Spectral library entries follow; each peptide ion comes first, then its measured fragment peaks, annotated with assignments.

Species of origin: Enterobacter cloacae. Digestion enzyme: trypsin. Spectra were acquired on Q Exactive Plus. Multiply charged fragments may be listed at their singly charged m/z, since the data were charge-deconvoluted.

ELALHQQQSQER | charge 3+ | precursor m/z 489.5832
{102.0556, 8} (a1)
{110.0722, 27} (Imm-H)
{120.0813, 30}
{127.0873, 9}
{129.0661, 7}
{129.1028, 27}
{130.0869, 5}
{136.0766, 13}
{141.0661, 5}
{147.1132, 12}
{157.1339, 10}
{167.0562, 7}
{175.1198, 29} (y1)
{185.1657, 8}
{187.1084, 82}
{197.1292, 26}
{210.0254, 5}
{213.1604, 6}
{215.1036, 21}
{215.1400, 17} (a2)
{225.1238, 6} (b2-H2O)
{251.1501, 6}
{262.1510, 11}
{266.1255, 6}
{304.1636, 6} (y2)
{314.1697, 6} (b3)
{322.1877, 6} (int(ALH))
{324.1279, 9}
{400.9849, 25}
{413.1744, 7}
{418.9959, 100}
{432.2635, 12}
{441.2328, 8}
{444.2157, 5}
{447.7502, 9}
{455.5720, 6}
{460.7362, 8}
{494.7157, 6}
{495.7802, 6}
{503.2288, 6}
{517.2822, 9}
{519.2538, 27} (y4)
{566.8154, 16}
{596.2815, 6}
{630.2849, 6} (y5-NH3)
{644.3358, 8}
{647.3100, 7} (y5)
{775.3627, 8} (y6)
{794.3730, 5}
{802.4247, 6} (b7-H2O)
{862.4080, 10}
{903.4220, 15} (y7)
{937.4957, 13}
{959.4557, 36}
{977.4547, 29}
{1007.5773, 31}
{1023.4626, 13} (y8-NH3)
{1040.4882, 29} (y8)
{1050.5914, 21}
{1063.6343, 12}
{1089.6206, 12}
{1106.6420, 39}
{1149.6514, 27}
{1224.6110, 10} (y10)
Reliability: firm

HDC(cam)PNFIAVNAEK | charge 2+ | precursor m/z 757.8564
{110.0720, 100} (Imm-H)
{111.2197, 6}
{120.0817, 7} (Imm-F)
{129.1022, 11} (y1-H2O)
{130.0865, 14} (y1-NH3)
{147.1134, 22} (y1)
{167.0557, 23}
{171.6126, 6}
{175.1199, 17}
{181.1092, 7}
{186.0866, 7} (int(NA))
{216.3297, 6}
{230.1140, 7}
{239.0950, 18}
{253.0937, 62} (b2)
{258.1456, 10} (y2-H2O)
{260.9475, 6}
{277.2943, 7}
{299.0620, 76}
{304.1041, 40}
{312.9061, 7}
{338.1821, 13}
{347.1934, 8} (y3)
{355.0713, 8}
{359.0290, 32}
{389.1978, 8}
{413.1233, 16} (b3)
{415.0369, 17}
{429.0930, 16}
{461.2380, 25} (y4)
{478.2087, 20} (b8++)
{503.1076, 8}
{543.2968, 8}
{560.2962, 18} (y5)
{631.3395, 27} (y6)
{676.3168, 8}
{693.3365, 47}
{740.3376, 7}
{771.2898, 15} (b6)
{884.3813, 12} (b7)
{955.4058, 37} (b8)
{1102.5796, 43} (y10)
{1262.6099, 25} (y11)
{1365.3213, 8}
{1368.5865, 8} (b12)
{1377.6260, 8} (y12)
Reliability: firm

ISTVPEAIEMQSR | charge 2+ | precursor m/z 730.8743
{155.1180, 3}
{173.1288, 4} (a2)
{175.1193, 1} (y1)
{183.1132, 2} (b2-H2O)
{199.1081, 2} (int(PE-CO))
{201.1238, 3} (b2)
{227.1030, 3} (int(PE))
{266.1503, 9}
{270.1455, 2}
{284.1609, 25} (b3-H2O)
{298.1402, 3} (int(PEA))
{302.1714, 4} (b3)
{337.2241, 2}
{355.2344, 2}
{373.2453, 3}
{383.2296, 7} (b4-H2O)
{650.2933, 4} (y5)
{763.3781, 4} (y6)
{834.4139, 9} (y7)
{963.4590, 4} (y8)
{1041.4943, 4}
{1043.4860, 2} (y9-NH3)
{1060.5109, 100} (y9)
{1159.5793, 3} (y10)
{1260.6277, 2} (y11)
{1347.6534, 2} (y12)
Reliability: firm

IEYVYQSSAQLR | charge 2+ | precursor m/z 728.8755
{101.0719, 3} (Imm-Q)
{102.0555, 2} (Imm-E)
{110.0720, 6}
{120.0814, 3}
{127.0870, 3}
{129.1025, 5}
{130.0870, 2}
{136.0761, 27} (Imm-Y)
{147.1130, 2}
{155.0816, 1}
{159.0771, 1} (int(SA))
{159.0914, 1}
{175.1195, 11} (y1)
{181.0970, 2}
{183.1131, 1}
{185.1293, 1}
{185.1660, 1}
{197.1289, 3}
{214.1183, 1}
{215.1394, 18} (a2)
{216.0980, 1} (int(QS))
{223.1553, 2}
{228.1346, 2}
{233.1289, 2}
{235.1447, 17} (int(YV-CO))
{243.1346, 57} (b2)
{251.1511, 3}
{263.1400, 9} (int(YV))
{288.2038, 3} (y2)
{292.1287, 4} (int(YQ))
{293.1132, 4} (int(EY))
{301.1882, 2}
{361.1776, 2}
{374.1720, 3} (int(EYV-H2O))
{392.1809, 4} (int(EYV))
{401.2886, 1}
{406.1981, 39} (b3)
{416.2633, 2} (y3)
{476.7442, 2} (y8++)
{477.2720, 5} (a4)
{487.3011, 5} (y4)
{505.2652, 4} (b4)
{555.2478, 2} (int(EYVY))
{560.2810, 2}
{574.3332, 11} (y5)
{661.3644, 40} (y6)
{697.3520, 1}
{705.3009, 1}
{711.3517, 2}
{771.4086, 2} (y7-H2O)
{772.3921, 8} (y7-NH3)
{789.4224, 40} (y7)
{917.4382, 1}
{918.4584, 1}
{919.4471, 1}
{934.4650, 1}
{935.4597, 5} (y8-NH3)
{952.4877, 100} (y8)
{1051.5557, 27} (y9)
{1053.5461, 2}
{1204.5836, 3}
{1214.6172, 27} (y10)
{1216.5980, 3}
{1343.6417, 5}
Reliability: firm

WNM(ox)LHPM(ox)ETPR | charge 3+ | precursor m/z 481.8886
{101.0716, 6}
{110.0720, 35} (Imm-H)
{120.0815, 6}
{129.0662, 6}
{129.1027, 12}
{130.0655, 14}
{132.0813, 16}
{136.0763, 9}
{147.1134, 6}
{157.1346, 6}
{159.0922, 56} (Imm-W)
{170.0606, 62}
{171.0772, 7}
{173.1290, 23}
{175.1196, 34} (y1)
{183.1134, 15}
{187.0873, 8}
{189.0874, 10}
{201.1239, 31}
{217.0822, 8}
{262.0864, 8}
{272.1719, 6} (y2)
{274.1885, 15}
{277.0864, 7}
{284.1030, 6} (b2-NH3)
{285.1367, 6}
{355.1620, 22}
{358.1440, 24}
{373.1854, 25}
{387.2724, 23}
{458.3101, 28}
{484.2409, 6}
{487.1855, 10}
{502.2704, 11} (y4)
{533.2875, 16}
{563.2766, 7}
{569.3420, 7}
{585.2981, 10} (y5-CH4SO)
{587.3547, 43}
{603.3245, 28}
{630.2518, 30}
{648.3160, 17}
{649.3074, 10} (y5)
{670.3917, 43}
{677.3453, 8}
{682.3551, 62} (y6-CH4SO)
{698.3633, 9}
{734.3882, 39}
{745.3685, 23}
{746.3557, 100} (y6)
{819.4119, 14} (y7-CH4SO)
{862.4826, 10}
{880.4905, 23}
{883.4093, 18} (y7)
{963.5179, 12}
{1079.5381, 11} (y9-CH4SO)
{1129.5804, 12}
{1143.5293, 8} (y9)
{1176.5486, 17}
{1193.5713, 38} (y10-CH4SO)
{1240.5518, 7} (y10-NH3)
{1257.5654, 19} (y10)
{1362.6289, 11}
{1426.6241, 10}
Reliability: firm